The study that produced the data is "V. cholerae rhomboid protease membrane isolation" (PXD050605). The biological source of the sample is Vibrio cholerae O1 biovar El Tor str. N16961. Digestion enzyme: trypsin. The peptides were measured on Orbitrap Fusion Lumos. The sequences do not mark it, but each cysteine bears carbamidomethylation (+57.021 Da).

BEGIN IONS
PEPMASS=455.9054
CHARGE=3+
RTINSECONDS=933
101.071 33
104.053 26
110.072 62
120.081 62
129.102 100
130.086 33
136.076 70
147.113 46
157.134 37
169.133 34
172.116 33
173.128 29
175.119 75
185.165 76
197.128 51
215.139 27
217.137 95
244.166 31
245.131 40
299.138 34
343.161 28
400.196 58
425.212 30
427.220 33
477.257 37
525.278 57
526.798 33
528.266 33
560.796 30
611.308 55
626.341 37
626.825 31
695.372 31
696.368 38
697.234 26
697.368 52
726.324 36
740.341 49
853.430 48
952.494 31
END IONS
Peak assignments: [(217.137, "a2"), (175.119, "y1"), (110.072, "Imm-H"), (525.278, "y9(2+)"), (611.308, "y5"), (740.341, "y6"), (853.430, "y7"), (245.131, "b2"), (427.220, "y7(2+)"), (101.071, "Imm-Q"), (952.494, "y8"), (560.796, "y10(2+)"), (104.053, "Imm-M")]
Sequences that fit:
- MLAPVIEHNQGR selected as M+1 | 90%
Modified residues: none
Chemical formula: C58H97N19O17S
Calculated mass: 1363.7031 Da
Neutral mass: 1364.694 Da (M+1 peak)
Order taken from the database: M1-L2, H8-G11